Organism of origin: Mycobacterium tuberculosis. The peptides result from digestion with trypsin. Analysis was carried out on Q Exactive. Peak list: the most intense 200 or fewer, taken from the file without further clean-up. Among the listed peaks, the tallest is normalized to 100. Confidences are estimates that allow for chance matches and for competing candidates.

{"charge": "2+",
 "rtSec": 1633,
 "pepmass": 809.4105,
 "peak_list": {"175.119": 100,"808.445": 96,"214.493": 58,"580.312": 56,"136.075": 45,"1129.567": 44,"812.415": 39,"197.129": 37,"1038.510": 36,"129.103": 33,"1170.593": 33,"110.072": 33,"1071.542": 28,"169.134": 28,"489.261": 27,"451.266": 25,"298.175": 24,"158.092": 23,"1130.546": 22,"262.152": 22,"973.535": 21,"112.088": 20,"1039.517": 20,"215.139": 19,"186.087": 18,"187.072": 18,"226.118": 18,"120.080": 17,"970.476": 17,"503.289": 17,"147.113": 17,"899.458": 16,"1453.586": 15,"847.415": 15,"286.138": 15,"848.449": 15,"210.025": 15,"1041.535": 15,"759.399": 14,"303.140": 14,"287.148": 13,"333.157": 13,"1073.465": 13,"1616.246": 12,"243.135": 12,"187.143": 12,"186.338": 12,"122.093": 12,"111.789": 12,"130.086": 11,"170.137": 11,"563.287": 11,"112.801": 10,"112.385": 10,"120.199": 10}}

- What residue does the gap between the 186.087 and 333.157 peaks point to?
  The gap amounts to 147.070; the matching residue is phenylalanine (F) at residue mass 147.068.

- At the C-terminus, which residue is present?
  R (arginine).

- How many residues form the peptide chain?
  Length: 13 residues.

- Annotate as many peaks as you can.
  H immonium: 110.072
R-NH3 immonium: 112.088
F immonium: 120.080
Y immonium: 136.075
a2: 158.092
y1: 175.119
b2: 186.087
b3: 333.157
y3: 451.266
b4: 489.261
y4-NH3: 563.287
y4: 580.312
b9: 1038.510
b9 isotope: 1039.517
y9: 1129.567

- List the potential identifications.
  NAFRPHTVDELYR, 99%

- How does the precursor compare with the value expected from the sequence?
  The error is +0.3 ppm relative to the theoretical m/z of 809.4102.

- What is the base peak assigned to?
  Identity of m/z 175.119: y1 - the last residue (R), charge 1+.

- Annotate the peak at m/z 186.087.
  m/z 186.087 is labelled b2, which refers to the first 2 residues (NA), charge 1+.